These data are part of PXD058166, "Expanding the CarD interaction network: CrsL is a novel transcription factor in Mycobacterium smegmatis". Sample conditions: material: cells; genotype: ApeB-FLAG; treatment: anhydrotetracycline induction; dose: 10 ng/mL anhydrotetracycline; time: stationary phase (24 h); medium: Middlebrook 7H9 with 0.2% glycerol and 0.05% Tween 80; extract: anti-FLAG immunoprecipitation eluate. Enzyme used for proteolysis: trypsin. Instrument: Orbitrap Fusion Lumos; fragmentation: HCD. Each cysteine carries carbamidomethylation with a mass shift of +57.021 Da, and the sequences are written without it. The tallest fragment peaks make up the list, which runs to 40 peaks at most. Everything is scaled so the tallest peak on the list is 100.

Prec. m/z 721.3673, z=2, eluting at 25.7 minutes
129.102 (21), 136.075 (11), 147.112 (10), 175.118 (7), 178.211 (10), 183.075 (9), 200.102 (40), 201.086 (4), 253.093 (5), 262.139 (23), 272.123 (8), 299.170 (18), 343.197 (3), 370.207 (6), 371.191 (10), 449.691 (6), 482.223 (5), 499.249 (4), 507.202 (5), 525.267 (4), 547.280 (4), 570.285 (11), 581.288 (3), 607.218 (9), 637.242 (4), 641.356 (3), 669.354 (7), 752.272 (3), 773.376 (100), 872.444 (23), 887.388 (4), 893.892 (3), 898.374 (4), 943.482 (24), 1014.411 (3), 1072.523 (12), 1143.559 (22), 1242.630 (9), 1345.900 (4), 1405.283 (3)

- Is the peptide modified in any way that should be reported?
  The answer is no.

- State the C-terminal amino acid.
  Residue: arginine (R).

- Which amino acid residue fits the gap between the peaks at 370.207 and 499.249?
  The distance between the peaks is 129.042, which fits the residue mass of glutamate (E), 129.043.

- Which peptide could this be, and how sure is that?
  AQVAEAVPEASVDR
Chance of being right: 99%

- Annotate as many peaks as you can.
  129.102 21 n/a
136.075 11 n/a
147.112 10 n/a
175.118 7 y1
178.211 10 n/a
183.075 9 b2-NH3
200.102 40 b2
201.086 4 internal AE
253.093 5 n/a
262.139 23 n/a
272.123 8 internal AEA
299.170 18 b3
343.197 3 n/a
370.207 6 b4
371.191 10 internal VAEA
449.691 6 n/a
482.223 5 b5-NH3
499.249 4 b5
507.202 5 n/a
525.267 4 n/a
547.280 4 y5
570.285 11 b6
581.288 3 n/a
607.218 9 n/a
637.242 4 n/a
641.356 3 a7
669.354 7 b7
752.272 3 n/a
773.376 100 y7
872.444 23 y8
887.388 4 n/a
893.892 3 n/a
898.374 4 n/a
943.482 24 y9
1014.411 3 n/a
1072.523 12 y10
1143.559 22 y11
1242.630 9 y12
1345.900 4 n/a
1405.283 3 n/a

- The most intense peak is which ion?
  That peak, m/z 773.376, is y7: the last 7 residues (PEASVDR), charge 1+.

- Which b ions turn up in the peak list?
  b2, b3, b4, b5, b6 and b7.

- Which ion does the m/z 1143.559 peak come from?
  Peak at m/z 1143.559, assigned y11: the last 11 residues (AEAVPEASVDR), charge 1+.